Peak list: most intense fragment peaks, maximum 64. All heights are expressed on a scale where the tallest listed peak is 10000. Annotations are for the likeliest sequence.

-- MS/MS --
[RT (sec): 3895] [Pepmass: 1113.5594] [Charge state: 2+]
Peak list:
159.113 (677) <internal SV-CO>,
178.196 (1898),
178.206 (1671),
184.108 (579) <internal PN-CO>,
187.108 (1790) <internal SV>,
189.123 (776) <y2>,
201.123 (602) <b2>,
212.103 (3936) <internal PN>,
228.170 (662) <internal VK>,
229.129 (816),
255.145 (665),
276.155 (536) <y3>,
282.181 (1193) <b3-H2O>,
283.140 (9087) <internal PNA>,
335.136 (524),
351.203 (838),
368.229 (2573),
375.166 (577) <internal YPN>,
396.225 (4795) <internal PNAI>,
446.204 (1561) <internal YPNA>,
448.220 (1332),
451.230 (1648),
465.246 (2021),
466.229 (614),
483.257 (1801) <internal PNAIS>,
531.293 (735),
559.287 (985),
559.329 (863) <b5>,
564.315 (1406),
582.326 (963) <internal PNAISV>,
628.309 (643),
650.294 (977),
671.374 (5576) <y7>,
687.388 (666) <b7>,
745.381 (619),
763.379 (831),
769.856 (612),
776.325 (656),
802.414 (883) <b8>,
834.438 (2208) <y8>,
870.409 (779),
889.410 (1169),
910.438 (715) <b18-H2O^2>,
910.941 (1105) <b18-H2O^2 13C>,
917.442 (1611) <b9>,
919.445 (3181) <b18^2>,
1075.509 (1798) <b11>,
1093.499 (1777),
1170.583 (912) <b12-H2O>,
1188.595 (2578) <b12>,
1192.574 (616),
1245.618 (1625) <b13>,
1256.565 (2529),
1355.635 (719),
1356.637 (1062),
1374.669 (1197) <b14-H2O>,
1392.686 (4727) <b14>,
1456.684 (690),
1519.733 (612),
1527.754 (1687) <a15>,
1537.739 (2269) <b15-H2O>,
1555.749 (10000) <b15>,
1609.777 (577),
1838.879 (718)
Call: VTVKMGADDGTLGFYPNAISVA - 0.99
PTMs: none
Calculated monoisotopic mass: 2225.1038 Da
Explained intensity: 69%
Bond coverage: 13 of 21
Source protein: Plastocyanin (LOC112274486, A9RT82)
Residues: 71-92

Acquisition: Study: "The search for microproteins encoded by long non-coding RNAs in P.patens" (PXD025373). Taxon: Physcomitrium patens. Sample details: material: gametophore; extract: endogenous peptides. No protease step here; the peptides were measured undigested. Fragmentation: HCD; instrument: Q Exactive HF.